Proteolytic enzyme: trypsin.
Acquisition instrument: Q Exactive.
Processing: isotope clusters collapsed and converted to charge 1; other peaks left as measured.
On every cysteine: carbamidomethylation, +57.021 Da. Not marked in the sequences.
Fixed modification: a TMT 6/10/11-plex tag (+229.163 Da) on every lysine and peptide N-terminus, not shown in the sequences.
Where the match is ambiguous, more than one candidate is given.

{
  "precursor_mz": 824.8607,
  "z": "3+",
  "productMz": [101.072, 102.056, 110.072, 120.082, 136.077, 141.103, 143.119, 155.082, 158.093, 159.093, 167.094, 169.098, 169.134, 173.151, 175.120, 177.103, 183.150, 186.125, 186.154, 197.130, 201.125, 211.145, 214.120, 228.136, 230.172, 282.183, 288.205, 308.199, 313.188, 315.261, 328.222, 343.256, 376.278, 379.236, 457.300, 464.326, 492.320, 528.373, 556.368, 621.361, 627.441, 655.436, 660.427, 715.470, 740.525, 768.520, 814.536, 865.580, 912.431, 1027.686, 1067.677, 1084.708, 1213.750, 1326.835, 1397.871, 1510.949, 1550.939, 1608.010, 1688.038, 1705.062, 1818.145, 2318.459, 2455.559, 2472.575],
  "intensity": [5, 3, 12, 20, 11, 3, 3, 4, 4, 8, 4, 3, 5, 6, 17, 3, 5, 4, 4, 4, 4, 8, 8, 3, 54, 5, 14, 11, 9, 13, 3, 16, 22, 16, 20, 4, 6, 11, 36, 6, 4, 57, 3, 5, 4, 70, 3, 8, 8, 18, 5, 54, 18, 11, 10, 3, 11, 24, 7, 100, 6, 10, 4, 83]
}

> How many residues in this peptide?
Peptide length = 19 residues.

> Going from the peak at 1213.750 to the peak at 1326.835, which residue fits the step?
The peaks are 113.085 apart, matching leucine or isoleucine (L/I) with residue mass 113.084.

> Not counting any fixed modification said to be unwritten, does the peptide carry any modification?
No.

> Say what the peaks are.
376.28 is y_1 +K, 1027.69 is y_7, 1084.71 is y_8 +G, 1213.75 is y_9 +E, 1326.84 is y_10 +L, 1397.87 is y_11 +A, 1510.95 is y_12 +L, 1608.01 is y_13 +P, 1705.06 is y_14 +P, 1818.15 is y_15 +I, 343.26 is b_1 +I, 457.30 is b_2 +N, 556.37 is b_3 +V, 655.44 is b_4 +V, 768.52 is b_5 +I, 865.58 is b_6 +P, 715.47 is y_4-NH3, 814.54 is y_5-NH3, 1067.68 is y_8-NH3, 1688.04 is y_14-NH3, 315.26 is a_1, 528.37 is a_3, 627.44 is a_4, 740.53 is a_5, 2472.58 is prec, 155.08 is internal GP, 169.13 is internal PV-CO, 183.15 is internal IP-CO, 186.13 is internal NV-CO, 197.13 is internal PV, 201.13 is internal SI, 211.15 is internal IP, 214.12 is internal NV, 282.18 is internal PLA, 308.20 is internal IPP, 313.19 is internal NVV, 379.24 is internal PPLA, 492.32 is internal PPLAL, 621.36 is internal PPLALE, 102.06 is immonium E, 230.17 is whole tag

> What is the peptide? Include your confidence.
INVVIPPLALEGPVVSIRK, 0.99